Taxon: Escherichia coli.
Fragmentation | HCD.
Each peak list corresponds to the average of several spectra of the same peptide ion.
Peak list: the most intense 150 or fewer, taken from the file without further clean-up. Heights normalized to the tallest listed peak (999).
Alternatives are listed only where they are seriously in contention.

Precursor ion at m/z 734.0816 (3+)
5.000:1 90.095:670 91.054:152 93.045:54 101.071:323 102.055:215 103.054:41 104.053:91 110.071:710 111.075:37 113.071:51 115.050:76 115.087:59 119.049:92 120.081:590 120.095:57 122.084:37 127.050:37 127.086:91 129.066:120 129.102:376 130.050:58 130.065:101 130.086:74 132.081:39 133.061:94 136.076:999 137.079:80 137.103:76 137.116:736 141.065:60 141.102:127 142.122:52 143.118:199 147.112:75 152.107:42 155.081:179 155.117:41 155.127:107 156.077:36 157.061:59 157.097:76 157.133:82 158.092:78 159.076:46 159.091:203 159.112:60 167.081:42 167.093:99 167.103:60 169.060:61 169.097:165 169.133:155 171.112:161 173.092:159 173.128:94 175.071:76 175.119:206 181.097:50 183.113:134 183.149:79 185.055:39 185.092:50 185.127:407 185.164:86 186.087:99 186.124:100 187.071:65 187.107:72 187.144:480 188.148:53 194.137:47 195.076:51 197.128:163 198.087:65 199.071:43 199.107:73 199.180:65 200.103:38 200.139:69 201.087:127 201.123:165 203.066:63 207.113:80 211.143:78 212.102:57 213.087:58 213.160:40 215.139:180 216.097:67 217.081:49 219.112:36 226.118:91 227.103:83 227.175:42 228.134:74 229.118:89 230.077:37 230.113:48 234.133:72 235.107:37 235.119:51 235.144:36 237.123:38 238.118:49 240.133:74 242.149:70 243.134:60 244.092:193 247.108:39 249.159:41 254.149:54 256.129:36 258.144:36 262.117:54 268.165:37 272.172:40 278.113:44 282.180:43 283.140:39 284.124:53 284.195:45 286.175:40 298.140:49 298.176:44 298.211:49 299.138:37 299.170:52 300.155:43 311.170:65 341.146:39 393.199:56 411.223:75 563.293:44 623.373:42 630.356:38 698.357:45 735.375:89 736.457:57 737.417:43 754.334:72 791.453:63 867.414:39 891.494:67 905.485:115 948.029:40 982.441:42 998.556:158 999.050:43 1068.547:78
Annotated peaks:
185.127  y1
411.223  y3
623.373  y5
736.457  y6
215.139  b2
393.199  y3-H2O
905.485  y8-NH3
197.128  b2-H2O
298.176  b3-H2O
563.293  b10-NH3++
187.144  a2
102.055  immonium E
188.148  a2 isotope
Candidate peptides: {"TITIAELRDEK(+8.01)GELLVPER(+10.01)": "uncertain, 60%", "anything else": "uncertain, 40%"}